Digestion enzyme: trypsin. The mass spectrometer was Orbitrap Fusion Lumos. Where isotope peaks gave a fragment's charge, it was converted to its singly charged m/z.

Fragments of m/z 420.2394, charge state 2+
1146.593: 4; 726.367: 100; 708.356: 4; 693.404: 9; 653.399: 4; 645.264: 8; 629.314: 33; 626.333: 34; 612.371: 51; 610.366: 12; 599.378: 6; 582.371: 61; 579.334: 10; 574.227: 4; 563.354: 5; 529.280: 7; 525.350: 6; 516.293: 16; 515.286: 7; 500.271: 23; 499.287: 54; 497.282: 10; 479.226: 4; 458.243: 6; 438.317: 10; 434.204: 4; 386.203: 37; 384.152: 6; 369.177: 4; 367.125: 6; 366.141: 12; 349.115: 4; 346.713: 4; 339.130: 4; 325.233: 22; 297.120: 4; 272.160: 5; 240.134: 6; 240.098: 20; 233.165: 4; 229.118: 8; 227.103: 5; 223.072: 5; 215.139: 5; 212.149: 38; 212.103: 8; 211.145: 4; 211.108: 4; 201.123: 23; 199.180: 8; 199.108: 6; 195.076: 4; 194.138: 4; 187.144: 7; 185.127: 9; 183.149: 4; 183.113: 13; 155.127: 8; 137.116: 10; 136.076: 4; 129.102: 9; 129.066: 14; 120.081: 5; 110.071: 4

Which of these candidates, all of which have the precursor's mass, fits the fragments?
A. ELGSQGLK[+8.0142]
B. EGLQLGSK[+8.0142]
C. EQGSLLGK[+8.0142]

Answer: C
b and y ions matched: 2 for A, 2 for B and 6 for C.

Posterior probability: 99%
Marked peaks: 137.116 = y1-H2O; 155.127 = y1; 194.138 = y2-H2O; 212.149 = y2; 240.098 = b2-H2O; 297.120 = b3-H2O; 325.233 = y3; 346.713 = y7-H2O++; 384.152 = b4-H2O; 386.203 = internal-QGSL; 438.317 = y4; 525.350 = y5; 582.371 = y6; 693.404 = y7-NH3